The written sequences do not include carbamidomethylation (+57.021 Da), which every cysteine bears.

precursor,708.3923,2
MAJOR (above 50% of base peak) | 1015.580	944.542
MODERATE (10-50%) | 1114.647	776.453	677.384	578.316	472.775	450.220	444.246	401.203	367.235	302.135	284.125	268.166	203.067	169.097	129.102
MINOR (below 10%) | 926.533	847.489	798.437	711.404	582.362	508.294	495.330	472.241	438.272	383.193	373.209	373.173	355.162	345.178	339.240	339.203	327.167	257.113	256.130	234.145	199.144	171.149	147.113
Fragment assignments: 147.113 (y1 +K) | 234.145 (y2 +S) | 450.220 (y4 +SE) | 578.316 (y5 +K) | 677.384 (y6 +V) | 776.453 (y7 +V) | 847.489 (y8 +A) | 944.542 (y9 +P) | 472.775 (y9(2+)) | 1015.580 (y10 +A) | 508.294 (y10(2+)) | 1114.647 (y11 +V) | 203.067 (b2 +N[Deamidated]S) | 302.135 (b3 +V) | 401.203 (b4 +V) | 472.241 (b5 +A) | 129.102 (y1-18) | 345.178 (y3-18) | 926.533 (y9-18) | 284.125 (b3-18) | 383.193 (b4-18) | 373.209 (a4) | 444.246 (a5) | 169.097 (AP internal) | 171.149 (VV-28 internal) | 199.144 (VV internal) | 268.166 (VAP internal) | 339.203 (VAPA internal) | 367.235 (VVAP internal) | 495.330 (PAVVK internal) | 582.362 (PAVVKS internal)
Best candidate: N[Deamidated]SVVAPAVVKSESK [high, 99%]
Modified residues: deamidation on N1
Molecular formula: C61H106N16O22
Matched intensity: 89%
Precursor neutral mass: 1414.770 Da
Stretches of unproven order: N1-S2, S11-E12

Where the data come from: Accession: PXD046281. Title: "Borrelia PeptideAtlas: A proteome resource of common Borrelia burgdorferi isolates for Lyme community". Species of origin: Borreliella burgdorferi. Conditions of this sample: run type: fraction series; strain: B31-5A4; extract: total proteome, high pH reversed-phase fractionation; fraction: fraction 12.